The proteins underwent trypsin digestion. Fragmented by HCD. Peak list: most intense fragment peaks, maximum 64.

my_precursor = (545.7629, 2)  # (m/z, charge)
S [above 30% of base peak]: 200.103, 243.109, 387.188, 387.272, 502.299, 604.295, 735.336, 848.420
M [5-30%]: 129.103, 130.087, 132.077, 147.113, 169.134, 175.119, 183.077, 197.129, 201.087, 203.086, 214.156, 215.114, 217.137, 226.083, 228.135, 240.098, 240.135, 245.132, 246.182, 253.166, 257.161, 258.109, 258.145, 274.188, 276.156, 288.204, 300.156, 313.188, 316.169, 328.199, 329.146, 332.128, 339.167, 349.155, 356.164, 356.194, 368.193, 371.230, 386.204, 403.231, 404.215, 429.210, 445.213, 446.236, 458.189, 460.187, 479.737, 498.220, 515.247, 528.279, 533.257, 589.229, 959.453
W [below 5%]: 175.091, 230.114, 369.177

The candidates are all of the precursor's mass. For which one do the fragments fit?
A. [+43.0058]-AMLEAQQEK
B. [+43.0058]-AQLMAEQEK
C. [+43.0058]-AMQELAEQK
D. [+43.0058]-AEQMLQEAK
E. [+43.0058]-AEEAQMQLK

Pick B, [+43.0058]-AQLMAEQEK.

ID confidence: 99%
Identified fragments: 129.103 = y1-H2O, 130.087 = y1-NH3, 147.113 = y1, 175.091 = internal MA-CO, 183.077 = internal AE-H2O, 201.087 = internal AE, 203.086 = internal MA, 215.114 = a2, 217.137 = internal LM-CO, 226.083 = b2-NH3, 230.114 = internal EQ-CO, 240.098 = internal EQ-H2O, 243.109 = b2, 245.132 = internal LM, 258.109 = internal EQ, 258.145 = y2-H2O, 276.156 = y2, 316.169 = internal LMA, 328.199 = a3, 329.146 = internal AEQ, 332.128 = internal MAE, 339.167 = b3-NH3, 356.194 = b3, 386.204 = y3-H2O, 387.188 = y3-NH3, 404.215 = y3, 445.213 = internal LMAE, 458.189 = internal AEQE, 460.187 = internal MAEQ, 479.737 = y8-H2O++, 515.247 = y4-H2O, 533.257 = y4, 604.295 = y5, 735.336 = y6, 848.420 = y7, 959.453 = y8-NH3